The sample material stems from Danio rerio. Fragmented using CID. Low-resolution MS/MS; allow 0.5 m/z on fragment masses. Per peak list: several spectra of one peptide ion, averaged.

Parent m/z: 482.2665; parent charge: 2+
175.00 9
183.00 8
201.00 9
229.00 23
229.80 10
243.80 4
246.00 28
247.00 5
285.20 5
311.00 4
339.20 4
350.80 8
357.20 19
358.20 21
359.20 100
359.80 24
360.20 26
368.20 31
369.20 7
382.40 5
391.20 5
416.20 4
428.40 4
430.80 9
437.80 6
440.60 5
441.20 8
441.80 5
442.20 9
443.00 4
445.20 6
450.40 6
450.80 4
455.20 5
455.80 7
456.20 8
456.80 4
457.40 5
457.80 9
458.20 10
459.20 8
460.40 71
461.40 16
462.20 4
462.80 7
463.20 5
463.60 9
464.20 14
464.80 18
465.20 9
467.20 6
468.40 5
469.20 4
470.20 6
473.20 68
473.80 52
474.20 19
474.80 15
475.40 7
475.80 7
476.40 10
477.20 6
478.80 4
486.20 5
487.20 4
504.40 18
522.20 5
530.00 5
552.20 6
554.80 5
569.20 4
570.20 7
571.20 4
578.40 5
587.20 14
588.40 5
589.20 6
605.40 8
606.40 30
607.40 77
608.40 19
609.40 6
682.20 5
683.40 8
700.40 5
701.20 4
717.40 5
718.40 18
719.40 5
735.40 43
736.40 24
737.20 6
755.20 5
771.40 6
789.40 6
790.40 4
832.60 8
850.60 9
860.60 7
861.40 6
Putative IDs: {"LDQFTIAR": "99%"}
Chemical formula: C43H70N12O13
Monoisotopic mass: 962.5185 Da
Bond coverage: 7 of 7
Residues the ladder does not order: none
Fragment assignments:
175.00: y1
201.00: a2
229.00: b2
246.00: y2
339.20: b3-18
357.20: b3
359.20: y3
368.20: y6^2
442.20: y4-18
460.40: y4
461.40: y4 isotope
473.20: prec-18^2
486.20: b4-18
504.40: b4
587.20: b5-18
605.40: b5
607.40: y5
608.40: y5 isotope
700.40: b6-18
717.40: y6-18
718.40: b6
719.40: b6 isotope
735.40: y6
736.40: y6 isotope
771.40: b7-18
789.40: b7
790.40: b7 isotope
850.60: y7